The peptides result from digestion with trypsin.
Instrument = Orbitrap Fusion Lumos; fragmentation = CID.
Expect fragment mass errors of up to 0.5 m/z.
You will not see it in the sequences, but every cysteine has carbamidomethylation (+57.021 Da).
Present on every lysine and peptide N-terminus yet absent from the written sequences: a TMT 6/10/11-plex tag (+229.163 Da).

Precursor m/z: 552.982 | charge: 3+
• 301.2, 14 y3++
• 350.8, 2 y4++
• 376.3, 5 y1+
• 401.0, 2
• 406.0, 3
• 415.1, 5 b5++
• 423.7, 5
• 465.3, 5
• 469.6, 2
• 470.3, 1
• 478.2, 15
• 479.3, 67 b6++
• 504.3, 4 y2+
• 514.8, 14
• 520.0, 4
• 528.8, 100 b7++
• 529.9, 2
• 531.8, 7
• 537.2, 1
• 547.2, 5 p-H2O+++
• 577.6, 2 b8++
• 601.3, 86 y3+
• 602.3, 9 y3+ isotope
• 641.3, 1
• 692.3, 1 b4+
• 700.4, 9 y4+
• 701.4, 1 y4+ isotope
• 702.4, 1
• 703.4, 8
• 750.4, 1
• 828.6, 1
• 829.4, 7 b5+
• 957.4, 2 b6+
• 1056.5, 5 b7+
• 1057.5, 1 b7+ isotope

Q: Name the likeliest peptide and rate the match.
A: PMFSHQVPQK
Match probability: 99%